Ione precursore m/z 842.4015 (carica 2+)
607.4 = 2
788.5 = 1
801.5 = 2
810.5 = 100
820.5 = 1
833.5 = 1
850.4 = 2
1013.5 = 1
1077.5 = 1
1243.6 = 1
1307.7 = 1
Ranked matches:
1. [TMT6plex]-FTEYSM[Oxidation]TSSVMR [35%]
2. [TMT6plex]-FTEYSMTSSVM[Oxidation]R [25%]
The doubt is over which residue is modified.
Precursor neutral mass: 1682.788 Da
Annotated peaks, assuming the first:
ion	m/z
y7-17	810.5
b3	607.4

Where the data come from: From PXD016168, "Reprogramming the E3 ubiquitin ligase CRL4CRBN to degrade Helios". Material from Homo sapiens was analysed. Recorded for this sample: run type: fraction series; strain: Jurkat; material: cells; health: T-cell acute lymphoblastic leukemia cell line; time: 4 hours; tmt channels: vehicle (DMSO) x3, ALV1 1 µM, ALV2 1 µM; fraction: 9. Proteolysis: trypsin. Setup: Orbitrap Fusion Lumos, CID. Low-resolution MS/MS; allow 0.5 m/z on fragment masses.